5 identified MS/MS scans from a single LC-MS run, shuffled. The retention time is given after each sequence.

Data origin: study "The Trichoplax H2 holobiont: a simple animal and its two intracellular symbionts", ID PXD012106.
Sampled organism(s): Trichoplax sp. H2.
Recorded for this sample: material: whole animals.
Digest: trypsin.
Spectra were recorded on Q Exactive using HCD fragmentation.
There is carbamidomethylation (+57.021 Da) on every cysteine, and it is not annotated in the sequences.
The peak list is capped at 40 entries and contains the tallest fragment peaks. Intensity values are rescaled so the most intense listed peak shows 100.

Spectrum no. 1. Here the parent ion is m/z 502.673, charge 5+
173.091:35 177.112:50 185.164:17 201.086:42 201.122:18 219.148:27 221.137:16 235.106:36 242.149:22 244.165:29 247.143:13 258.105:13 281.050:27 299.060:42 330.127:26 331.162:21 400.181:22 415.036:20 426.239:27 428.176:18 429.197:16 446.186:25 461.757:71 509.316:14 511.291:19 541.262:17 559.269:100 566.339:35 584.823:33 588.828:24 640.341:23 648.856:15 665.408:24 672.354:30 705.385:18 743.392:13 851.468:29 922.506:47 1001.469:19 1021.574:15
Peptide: KSDDLIAEEVIQFVAGEVGPHKK
Confidence in the match: 0.99
Labelled peaks:
173.091,int AE-CO
201.086,int AE
219.148,int FV-CO
242.149,int IQ
247.143,int FV
258.105,int AGE
330.127,int AEE
331.162,b3
426.239,y8 2+
428.176,b4-H2O
429.197,int AEEV
446.186,b4
461.757,y9 2+
509.316,y4
511.291,y10 2+
541.262,b5-H2O
559.269,b5
566.339,y5
584.823,y11 2+
640.341,y12-NH3 2+
648.856,y12 2+
665.408,y6
672.354,b6
743.392,b7
851.468,y8
922.506,y9
1001.469,b9
1021.574,y10
Retention time: 418.8 min

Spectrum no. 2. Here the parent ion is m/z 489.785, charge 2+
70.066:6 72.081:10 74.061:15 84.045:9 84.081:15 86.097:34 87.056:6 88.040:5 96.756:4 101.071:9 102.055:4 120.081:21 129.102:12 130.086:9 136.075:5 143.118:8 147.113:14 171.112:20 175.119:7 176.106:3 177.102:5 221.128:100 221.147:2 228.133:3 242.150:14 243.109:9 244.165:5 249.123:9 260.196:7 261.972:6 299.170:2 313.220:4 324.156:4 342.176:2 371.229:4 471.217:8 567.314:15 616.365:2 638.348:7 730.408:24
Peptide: LGAVAPPEPK
Confidence in the match: 0.99
Labelled peaks:
70.066,imm P
72.081,imm V
84.045,imm E-H2O
84.081,imm K-NH3
86.097,imm L/I
102.055,imm E
129.102,y1-H2O
130.086,y1-NH3
143.118,a2
147.113,y1
171.112,b2
228.133,int GAV
242.150,b3
244.165,y2
299.170,int GAVA
324.156,int PPE
567.314,y5
638.348,y6
Retention time: 94.0 min

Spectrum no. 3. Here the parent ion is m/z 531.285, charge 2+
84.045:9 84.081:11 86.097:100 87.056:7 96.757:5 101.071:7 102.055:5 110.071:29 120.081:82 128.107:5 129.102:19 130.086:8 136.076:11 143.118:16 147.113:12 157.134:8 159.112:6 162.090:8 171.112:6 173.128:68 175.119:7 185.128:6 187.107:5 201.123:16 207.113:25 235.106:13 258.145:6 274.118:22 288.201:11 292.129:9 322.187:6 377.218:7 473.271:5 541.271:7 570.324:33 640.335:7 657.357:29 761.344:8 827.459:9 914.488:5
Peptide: FSGISPPTQK
Confidence in the match: 0.99
Labelled peaks:
84.045,imm Q-NH3
84.081,imm K-NH3
86.097,imm L/I
101.071,imm Q
120.081,imm F
129.102,y1-H2O
130.086,y1-NH3
143.118,int GI-CO
147.113,y1
171.112,int GI
173.128,int IS-CO
201.123,int IS
207.113,a2
235.106,b2
258.145,y2-NH3
274.118,b3-H2O
292.129,b3
473.271,y4
570.324,y5
640.335,y6-NH3
657.357,y6
827.459,y8
914.488,y9
Retention time: 99.0 min

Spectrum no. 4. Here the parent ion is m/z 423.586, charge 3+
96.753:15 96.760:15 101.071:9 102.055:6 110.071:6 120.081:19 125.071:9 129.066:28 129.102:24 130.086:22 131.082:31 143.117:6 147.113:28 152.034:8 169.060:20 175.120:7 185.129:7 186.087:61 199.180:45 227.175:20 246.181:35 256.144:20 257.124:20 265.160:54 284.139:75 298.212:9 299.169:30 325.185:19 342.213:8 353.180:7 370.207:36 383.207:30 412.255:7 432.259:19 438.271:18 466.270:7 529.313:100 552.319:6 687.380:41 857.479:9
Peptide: GQLIAVSAPWVK
Confidence in the match: 0.99
Labelled peaks:
101.071,imm Q
129.102,y1-H2O
130.086,y1-NH3
147.113,y1
169.060,b2-NH3
185.129,int IA
186.087,b2
199.180,int LI-CO
227.175,int LI
246.181,y2
256.144,int PW-CO
265.160,y4 2+
284.139,int PW
298.212,int LIA
299.169,b3
383.207,int PWV
412.255,b4
432.259,y3
466.270,b5-NH3
529.313,y4
687.380,y6
857.479,y8
Retention time: 236.3 min

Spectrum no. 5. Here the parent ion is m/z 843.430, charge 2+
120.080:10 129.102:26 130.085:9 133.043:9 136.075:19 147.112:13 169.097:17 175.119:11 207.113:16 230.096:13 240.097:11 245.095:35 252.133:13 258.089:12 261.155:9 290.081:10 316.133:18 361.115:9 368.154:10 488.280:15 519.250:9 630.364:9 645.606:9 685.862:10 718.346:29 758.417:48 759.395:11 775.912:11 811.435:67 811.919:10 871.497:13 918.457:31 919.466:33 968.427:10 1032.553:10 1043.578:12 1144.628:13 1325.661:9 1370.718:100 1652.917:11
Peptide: APM(+15.99)PETTALGAAAAAGAAK
Confidence in the match: 0.99
Labelled peaks:
129.102,y1-H2O
130.085,y1-NH3
147.112,y1
169.097,b2
252.133,b3-CH4SO
316.133,b3
488.280,y6
630.364,y8
685.862,y16 2+
758.417,y10
759.395,y17 2+
871.497,y11
1043.578,y13
1144.628,y14
1370.718,y16
Retention time: 152.3 min